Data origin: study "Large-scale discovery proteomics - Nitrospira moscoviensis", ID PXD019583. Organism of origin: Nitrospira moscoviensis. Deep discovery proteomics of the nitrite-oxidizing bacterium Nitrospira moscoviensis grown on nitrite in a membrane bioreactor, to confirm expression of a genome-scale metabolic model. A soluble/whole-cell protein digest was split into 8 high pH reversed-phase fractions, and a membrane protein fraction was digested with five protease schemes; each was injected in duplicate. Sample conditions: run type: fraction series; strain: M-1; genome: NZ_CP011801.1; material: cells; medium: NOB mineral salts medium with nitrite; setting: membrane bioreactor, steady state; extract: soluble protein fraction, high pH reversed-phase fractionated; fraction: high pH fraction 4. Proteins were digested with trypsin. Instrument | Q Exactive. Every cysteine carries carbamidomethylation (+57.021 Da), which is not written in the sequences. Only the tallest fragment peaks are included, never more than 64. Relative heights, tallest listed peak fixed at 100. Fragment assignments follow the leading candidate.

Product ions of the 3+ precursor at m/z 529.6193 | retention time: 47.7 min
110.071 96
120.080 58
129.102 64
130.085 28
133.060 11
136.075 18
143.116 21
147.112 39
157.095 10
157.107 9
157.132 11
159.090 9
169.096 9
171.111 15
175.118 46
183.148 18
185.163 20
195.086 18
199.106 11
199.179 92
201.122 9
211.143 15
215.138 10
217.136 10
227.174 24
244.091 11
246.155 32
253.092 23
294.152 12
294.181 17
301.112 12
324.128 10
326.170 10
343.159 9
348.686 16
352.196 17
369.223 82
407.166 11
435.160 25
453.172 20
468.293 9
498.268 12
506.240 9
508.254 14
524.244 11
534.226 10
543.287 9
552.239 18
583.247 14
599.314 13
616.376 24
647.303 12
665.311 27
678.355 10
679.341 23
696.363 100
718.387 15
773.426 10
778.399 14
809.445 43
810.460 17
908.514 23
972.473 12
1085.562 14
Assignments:
175.118: y1
369.223: y3
498.268: y4
599.314: y5
696.363: y6
348.686: y6++
809.445: y7
908.514: y8
227.174: b2
679.341: b6
778.399: b7
157.107: y1-H2O
352.196: y3-NH3
678.355: y6-H2O
1085.562: y10-NH3
543.287: y10-NH3++
199.179: a2
171.111: int(PT-CO)
183.148: int(LP-CO)
195.086: int(GH)
199.106: int(PT)
211.143: int(LP)
294.152: int(GHV)
324.128: int(EGH)
453.172: int(EEGH)
110.071: imm. H
Top candidate: LLEEGHVLPTEPPR
P(correct): 0.99
Could also be: none in contention
Mods: none
Formula: C71H115N19O22
Intensity explained: 53%
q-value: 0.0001
Observed mass: 1585.836 Da